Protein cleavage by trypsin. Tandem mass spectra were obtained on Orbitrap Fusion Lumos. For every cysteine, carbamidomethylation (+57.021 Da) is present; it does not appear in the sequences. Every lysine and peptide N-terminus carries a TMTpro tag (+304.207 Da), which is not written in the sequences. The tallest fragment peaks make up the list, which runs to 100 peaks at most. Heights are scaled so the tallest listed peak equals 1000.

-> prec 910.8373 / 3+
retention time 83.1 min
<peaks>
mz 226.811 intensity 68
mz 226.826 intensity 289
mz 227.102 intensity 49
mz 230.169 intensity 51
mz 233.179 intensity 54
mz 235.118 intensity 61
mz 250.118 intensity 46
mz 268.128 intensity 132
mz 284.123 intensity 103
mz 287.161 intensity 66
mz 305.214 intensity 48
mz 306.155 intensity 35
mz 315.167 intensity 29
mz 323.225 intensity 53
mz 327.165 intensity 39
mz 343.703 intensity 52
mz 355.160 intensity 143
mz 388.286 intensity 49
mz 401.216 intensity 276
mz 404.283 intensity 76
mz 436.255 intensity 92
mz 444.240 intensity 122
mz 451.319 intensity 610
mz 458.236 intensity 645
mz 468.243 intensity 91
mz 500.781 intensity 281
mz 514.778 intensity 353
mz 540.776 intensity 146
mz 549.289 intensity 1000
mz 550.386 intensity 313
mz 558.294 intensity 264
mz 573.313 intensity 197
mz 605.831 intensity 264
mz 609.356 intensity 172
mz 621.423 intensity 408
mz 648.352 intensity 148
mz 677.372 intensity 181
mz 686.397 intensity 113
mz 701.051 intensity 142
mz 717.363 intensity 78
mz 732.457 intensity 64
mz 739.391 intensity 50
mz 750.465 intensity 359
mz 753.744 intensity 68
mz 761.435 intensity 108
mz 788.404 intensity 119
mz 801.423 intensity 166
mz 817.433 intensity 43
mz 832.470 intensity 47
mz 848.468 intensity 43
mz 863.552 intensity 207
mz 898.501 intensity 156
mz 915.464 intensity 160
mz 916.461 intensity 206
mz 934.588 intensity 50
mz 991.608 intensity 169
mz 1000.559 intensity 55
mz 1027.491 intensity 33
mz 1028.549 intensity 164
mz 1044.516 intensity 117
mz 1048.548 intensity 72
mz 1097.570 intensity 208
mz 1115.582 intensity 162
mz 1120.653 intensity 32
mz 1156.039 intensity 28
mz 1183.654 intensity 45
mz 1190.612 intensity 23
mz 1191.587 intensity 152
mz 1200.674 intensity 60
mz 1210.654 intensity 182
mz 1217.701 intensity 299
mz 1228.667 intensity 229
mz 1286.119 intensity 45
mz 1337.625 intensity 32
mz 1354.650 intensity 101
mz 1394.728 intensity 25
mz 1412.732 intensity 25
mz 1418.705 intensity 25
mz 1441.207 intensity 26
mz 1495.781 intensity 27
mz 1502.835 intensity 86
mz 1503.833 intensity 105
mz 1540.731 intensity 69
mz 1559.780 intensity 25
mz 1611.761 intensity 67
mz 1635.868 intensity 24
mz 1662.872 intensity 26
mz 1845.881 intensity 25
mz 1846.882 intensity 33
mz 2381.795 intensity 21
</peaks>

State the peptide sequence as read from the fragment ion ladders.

Precursor (3+) at m/z 910.8373: neutral mass 2729.490 Da.

y ions, from the C-terminus, starting at water plus a proton (19.018):
y1 451.319: +432.301 = K(+304.21)
y2 550.386: +99.067 = V
y3 621.423: +71.037 = A
y4 750.465: +129.042 = E
y5 863.552: +113.087 = L/I
y6 934.588: +71.036 = A
y7 991.608: +57.020 = G
y8 1120.653: +129.045 = E
y9 1217.701: +97.048 = P
y(n) 1502.835: +285.134 = a mass that would fit E + R, or V + W
End of the y ladder to MH+: 1227.66 = an unresolved gap

b ladder, read from the N-terminal end, beginning with a proton (1.007):
b1 436.255: +435.248 = M with the terminal +304.21
b2 573.313: +137.058 = H
b3 686.397: +113.084 = L/I
b4 801.423: +115.026 = D
b5 915.464: +114.041 = N
b6 1028.549: +113.085 = L/I
b7 1115.582: +87.033 = S
b8 1228.667: +113.085 = L/I

That gives MHLDNLSL[285.134 Da]PEGALEAVK; these steps do not settle the rest. L is written for L/I.

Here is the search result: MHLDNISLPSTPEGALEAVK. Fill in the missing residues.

- PST: calculated 285.132, observed 285.134
Total: 2729.492 Da calculated, 2729.490 Da from the precursor.

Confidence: 99%
Labelled peaks: {"451.319": "y1", "550.386": "y2", "621.423": "y3", "750.465": "y4", "863.552": "y5", "934.588": "y6", "991.608": "y7", "1120.653": "y8", "1217.701": "y9", "609.356": "y9^2+", "1502.835": "y12", "436.255": "b1", "573.313": "b2", "287.161": "b2^2+", "686.397": "b3", "343.703": "b3^2+", "801.423": "b4", "401.216": "b4^2+", "915.464": "b5", "458.236": "b5^2+", "1028.549": "b6", "514.778": "b6^2+", "1115.582": "b7", "558.294": "b7^2+", "1228.667": "b8", "732.457": "y4-H2O", "1200.674": "y9-NH3", "1097.570": "b7-H2O", "549.289": "b7-H2O^2+", "1210.654": "b8-H2O", "605.831": "b8-H2O^2+", "1394.728": "b10-H2O", "1495.781": "b11-H2O", "1000.559": "a6", "227.102": "PE internal", "284.123": "PEG internal", "315.167": "NIS internal", "355.160": "PEGA internal", "468.243": "PEGAL internal", "305.214": "intact tag", "1503.833": "y12 isotope"}